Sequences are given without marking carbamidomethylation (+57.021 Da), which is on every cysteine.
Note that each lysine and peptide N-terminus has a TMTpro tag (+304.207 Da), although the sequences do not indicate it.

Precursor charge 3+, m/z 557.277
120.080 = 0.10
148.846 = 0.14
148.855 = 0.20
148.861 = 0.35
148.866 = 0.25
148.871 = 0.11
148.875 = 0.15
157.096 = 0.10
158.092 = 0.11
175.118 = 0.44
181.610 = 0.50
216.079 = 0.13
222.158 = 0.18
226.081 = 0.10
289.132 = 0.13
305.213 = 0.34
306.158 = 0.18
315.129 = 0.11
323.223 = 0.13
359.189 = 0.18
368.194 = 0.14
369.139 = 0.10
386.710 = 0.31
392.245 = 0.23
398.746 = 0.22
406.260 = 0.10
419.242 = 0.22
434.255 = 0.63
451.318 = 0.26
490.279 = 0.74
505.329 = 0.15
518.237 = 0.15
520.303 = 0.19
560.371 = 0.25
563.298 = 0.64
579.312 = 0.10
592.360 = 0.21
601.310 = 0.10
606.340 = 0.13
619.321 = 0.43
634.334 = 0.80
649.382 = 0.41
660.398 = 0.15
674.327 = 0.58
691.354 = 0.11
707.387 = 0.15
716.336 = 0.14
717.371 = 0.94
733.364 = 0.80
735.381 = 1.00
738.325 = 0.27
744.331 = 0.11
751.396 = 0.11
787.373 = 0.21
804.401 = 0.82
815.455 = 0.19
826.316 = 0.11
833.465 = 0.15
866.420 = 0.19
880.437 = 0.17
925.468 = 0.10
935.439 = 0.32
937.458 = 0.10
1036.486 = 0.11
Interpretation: EEATMANEALMR, probability 99%
Mods: only the fixed ones | Elemental formula: C62[13C]7H117N17[15N]2O24S2 | Monoisotopic mass: 1668.8136 Da | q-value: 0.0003 | From protein: Merlin (NF2, P35240) | Residues: 365-376 | Observed mass: 1668.809 Da | Order not shown by the fragments: none
Fragment assignments:
ion	m/z
y1-NH3	158.092
y1	175.118
y2-NH3	289.132
tag ion	305.213
y2	306.158
ANE internal	315.129
a1	406.260
y3	419.242
b1	434.255
y4	490.279
b2	563.298
y5-H2O	601.310
a3	606.340
y5	619.321
b3	634.334
a4	707.387
y6-NH3	716.336
b4-H2O	717.371
y6	733.364
b4	735.381
y7-NH3	787.373
y7	804.401
b5	866.420
y8	935.439
b6	937.458
y9	1036.486

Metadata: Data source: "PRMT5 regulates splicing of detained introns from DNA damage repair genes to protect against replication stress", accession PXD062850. The sample material stems from Homo sapiens. Sample details: material: Merkel cell carcinoma cells. Proteolysis was carried out with trypsin. MS2 spectra: HCD, acquired on Orbitrap Eclipse.